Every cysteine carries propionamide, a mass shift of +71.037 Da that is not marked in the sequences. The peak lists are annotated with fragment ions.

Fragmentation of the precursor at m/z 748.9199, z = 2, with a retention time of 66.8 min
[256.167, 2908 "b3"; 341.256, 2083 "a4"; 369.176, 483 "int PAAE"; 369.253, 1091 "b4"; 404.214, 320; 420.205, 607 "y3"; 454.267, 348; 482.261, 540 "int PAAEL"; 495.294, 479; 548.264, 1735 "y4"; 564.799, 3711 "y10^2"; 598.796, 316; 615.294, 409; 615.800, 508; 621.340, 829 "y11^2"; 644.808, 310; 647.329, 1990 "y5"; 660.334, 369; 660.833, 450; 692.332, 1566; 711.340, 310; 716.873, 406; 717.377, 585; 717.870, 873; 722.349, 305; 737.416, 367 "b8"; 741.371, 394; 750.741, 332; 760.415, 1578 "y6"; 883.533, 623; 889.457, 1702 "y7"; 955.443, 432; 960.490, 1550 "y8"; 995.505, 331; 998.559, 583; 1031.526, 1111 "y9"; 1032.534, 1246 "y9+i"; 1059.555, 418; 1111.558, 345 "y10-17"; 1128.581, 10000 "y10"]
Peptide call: LAALPAAELVQACR
Confidence in the match: 0.99
Close rivals: -
Error: +4.8 ppm; Bonds covered: 9 of 13; Neutral mass: 1495.825 Da; Cleavage: one end was not made by the enzyme

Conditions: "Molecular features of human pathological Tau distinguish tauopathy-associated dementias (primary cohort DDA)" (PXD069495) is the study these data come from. Sampled organism(s): Homo sapiens. Conditions of this sample: material: cerebral cortex; clinical group: chronic traumatic encephalopathy; extract: sarkosyl-insoluble fraction. The digestion used trypsin. The measurements were made on timsTOF Pro.